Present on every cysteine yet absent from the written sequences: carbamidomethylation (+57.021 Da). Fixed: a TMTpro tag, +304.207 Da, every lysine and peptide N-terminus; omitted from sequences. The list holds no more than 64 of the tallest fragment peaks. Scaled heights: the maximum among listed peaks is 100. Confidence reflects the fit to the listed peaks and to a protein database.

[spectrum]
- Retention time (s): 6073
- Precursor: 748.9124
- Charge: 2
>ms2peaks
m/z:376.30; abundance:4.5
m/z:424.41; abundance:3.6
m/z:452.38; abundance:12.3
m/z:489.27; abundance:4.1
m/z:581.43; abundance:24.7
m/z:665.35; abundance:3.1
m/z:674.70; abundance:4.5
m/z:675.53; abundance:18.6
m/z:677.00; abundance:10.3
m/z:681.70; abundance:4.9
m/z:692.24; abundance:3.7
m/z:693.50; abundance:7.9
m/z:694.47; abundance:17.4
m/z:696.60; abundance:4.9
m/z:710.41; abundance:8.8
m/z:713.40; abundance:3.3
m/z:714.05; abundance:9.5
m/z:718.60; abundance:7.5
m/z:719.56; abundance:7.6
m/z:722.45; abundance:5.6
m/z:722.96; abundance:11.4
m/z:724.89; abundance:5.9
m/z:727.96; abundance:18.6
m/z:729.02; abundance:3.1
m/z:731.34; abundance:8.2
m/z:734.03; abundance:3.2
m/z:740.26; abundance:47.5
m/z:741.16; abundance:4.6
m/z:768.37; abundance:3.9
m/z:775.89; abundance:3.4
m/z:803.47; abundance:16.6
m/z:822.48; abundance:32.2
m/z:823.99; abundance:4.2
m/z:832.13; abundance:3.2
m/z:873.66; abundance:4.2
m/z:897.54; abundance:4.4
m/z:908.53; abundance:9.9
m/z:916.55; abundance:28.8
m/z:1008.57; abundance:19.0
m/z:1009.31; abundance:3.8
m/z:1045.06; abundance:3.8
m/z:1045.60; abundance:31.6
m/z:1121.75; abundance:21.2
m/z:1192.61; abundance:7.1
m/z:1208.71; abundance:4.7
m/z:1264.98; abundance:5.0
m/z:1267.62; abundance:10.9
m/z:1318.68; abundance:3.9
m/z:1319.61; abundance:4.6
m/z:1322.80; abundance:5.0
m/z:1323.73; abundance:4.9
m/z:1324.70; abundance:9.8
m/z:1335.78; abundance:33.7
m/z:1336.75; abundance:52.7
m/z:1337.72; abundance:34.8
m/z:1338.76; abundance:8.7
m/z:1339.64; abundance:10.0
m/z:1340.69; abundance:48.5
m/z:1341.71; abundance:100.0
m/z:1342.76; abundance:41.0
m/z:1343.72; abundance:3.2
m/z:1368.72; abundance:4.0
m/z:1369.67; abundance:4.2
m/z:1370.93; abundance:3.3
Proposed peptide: FEIQWISNR
Confidence: firm, 99%
Formula: C63[13C]7H106N16[15N]2O18
Theoretical neutral mass: 1495.8108 Da
Error: -0.4 ppm
Bonds covered: 8 of 8
Cleavage: one end was not made by the enzyme
Stretches of unproven order: none
Fragment matches:
376.30,y3
424.41,a1
452.38,b1
489.27,y4
581.43,b2
675.53,y5
694.47,b3
740.26,prec-H2O 2+
803.47,y6
822.48,b4
916.55,y7
1008.57,b5
1045.60,y8
1121.75,b6
1208.71,b7
1322.80,b8
1323.73,b8 M+1

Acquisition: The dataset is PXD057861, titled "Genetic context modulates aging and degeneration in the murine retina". In terms of species, the sample is from Mus musculus. The sample: material: retina; mixed conditions: nine mouse strains at 4, 12 and 18 months, both sexes, plus pooled carrier channel. The protease here was trypsin. Peptides were fragmented with CID and the spectra were recorded on Orbitrap Eclipse. Fragment tolerance: 0.5 m/z.